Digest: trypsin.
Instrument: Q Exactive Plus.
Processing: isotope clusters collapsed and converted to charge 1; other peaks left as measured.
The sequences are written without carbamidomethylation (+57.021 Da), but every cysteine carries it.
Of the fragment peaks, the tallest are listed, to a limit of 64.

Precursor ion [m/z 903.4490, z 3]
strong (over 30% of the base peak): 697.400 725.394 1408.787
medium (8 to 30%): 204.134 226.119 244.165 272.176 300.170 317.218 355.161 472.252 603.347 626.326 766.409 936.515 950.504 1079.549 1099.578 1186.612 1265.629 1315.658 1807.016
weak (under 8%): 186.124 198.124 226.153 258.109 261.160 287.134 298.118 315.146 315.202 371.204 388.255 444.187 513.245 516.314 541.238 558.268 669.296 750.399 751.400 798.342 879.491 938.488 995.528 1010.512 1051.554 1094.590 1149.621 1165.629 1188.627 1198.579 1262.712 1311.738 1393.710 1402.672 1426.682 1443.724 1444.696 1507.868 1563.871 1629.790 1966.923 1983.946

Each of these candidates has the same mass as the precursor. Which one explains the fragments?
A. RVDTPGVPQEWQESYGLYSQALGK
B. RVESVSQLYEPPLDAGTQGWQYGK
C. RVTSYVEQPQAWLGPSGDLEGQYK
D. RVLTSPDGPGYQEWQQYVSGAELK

A, that is, RVDTPGVPQEWQESYGLYSQALGK.

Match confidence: secure, 99%
Assignments:
- 186.124: y2-H2O
- 198.124: internal PQ-CO
- 204.134: y2
- 226.119: internal PQ
- 258.109: internal QE
- 287.134: internal SQA
- 315.146: internal WQ
- 317.218: y3
- 355.161: internal PQE
- 371.204: b3
- 388.255: y4
- 444.187: internal QEW
- 472.252: b4
- 516.314: y5
- 541.238: internal PQEW
- 603.347: y6
- 626.326: b6
- 669.296: internal PQEWQ
- 697.400: a7
- 725.394: b7
- 766.409: y7
- 798.342: internal PQEWQE
- 879.491: y8
- 936.515: y9
- 950.504: b9
- 1051.554: a10
- 1079.549: b10
- 1099.578: y10
- 1186.612: y11
- 1265.629: b11
- 1315.658: y12
- 1426.682: y13-NH3
- 1443.724: y13
- 1629.790: y14
- 1966.923: y17-NH3
- 1983.946: y17